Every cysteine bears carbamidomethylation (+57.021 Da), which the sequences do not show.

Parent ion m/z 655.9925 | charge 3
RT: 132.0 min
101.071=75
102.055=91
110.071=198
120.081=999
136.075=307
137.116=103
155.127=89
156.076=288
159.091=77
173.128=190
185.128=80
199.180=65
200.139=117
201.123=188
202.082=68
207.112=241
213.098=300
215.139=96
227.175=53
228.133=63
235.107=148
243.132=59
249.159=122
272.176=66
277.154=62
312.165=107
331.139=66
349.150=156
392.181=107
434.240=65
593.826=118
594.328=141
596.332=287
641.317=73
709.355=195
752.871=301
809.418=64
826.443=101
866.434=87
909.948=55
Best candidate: FSNISPEN(+0.98)HISLTNVVGH, probability 0.95
Modifications: deamidation on N8
Theoretical neutral mass: 1964.9592 Da
From protein: Interferon-inducible double-stranded RNA-dependent protein kinase activator A (PRKRA, O75569)
Location: 192-209
Species: Homo sapiens
Order taken from the database: P6-I10, S11-V15
Identified fragments: 156.08: y1 +H; 213.10: y2 +G; 312.17: y3 +V; 826.44: y8; 709.36: y13(2+); 752.87: y14(2+) +S; 809.42: y15(2+) +I; 866.43: y16(2+) +N; 909.95: y17(2+) +S; 235.11: b2 +FS; 349.15: b3 +N; 331.14: b3-18; 207.11: a2; 173.13: internal-IS-28; 200.14: internal-NI-28; 201.12: internal-IS; 202.08: internal-SN; 215.14: internal-LT; 228.13: internal-NI; 102.06: imm(E); 110.07: imm(H); 120.08: imm(F)

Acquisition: Sample source (organism): Homo sapiens. Recorded for this sample: material: breast tumour tissue (FFPE) spiked with super-SILAC mix. Spectra were acquired by HCD fragmentation.